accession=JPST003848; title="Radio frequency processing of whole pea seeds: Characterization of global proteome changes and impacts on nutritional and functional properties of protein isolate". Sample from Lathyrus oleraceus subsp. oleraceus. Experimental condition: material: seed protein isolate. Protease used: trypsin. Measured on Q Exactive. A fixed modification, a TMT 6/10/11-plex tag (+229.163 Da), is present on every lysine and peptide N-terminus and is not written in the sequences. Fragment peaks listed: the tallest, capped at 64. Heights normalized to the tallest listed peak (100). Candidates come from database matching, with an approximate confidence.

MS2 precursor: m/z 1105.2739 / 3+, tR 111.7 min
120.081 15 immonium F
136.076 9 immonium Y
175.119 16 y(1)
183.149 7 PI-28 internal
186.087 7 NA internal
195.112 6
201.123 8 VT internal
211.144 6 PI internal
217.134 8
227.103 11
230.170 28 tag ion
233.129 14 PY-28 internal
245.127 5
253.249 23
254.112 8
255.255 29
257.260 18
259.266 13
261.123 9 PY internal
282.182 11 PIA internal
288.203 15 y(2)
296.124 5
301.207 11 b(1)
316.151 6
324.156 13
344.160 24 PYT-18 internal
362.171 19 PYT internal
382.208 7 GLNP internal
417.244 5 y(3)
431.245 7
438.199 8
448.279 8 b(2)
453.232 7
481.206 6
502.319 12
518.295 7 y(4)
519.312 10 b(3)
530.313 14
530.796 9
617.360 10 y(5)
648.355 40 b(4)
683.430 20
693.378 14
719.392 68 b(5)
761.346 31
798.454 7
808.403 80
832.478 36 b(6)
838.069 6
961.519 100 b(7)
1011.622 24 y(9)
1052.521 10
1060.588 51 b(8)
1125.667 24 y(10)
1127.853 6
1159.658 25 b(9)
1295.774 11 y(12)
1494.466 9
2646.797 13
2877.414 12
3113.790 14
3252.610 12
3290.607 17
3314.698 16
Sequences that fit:
- AFAEALEVVPYTLAENAGLNPIAIVTELR 90%
Theoretical neutral mass: 3312.8172 Da
Error: -5.2 ppm
Matched intensity: 57%
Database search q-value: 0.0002
Source protein: T-complex protein 1 subunit delta (KIW84_050798, A0A9D4WID6)
Location: 447-475
Organism: Pisum sativum
Measured neutral mass: 3312.800 Da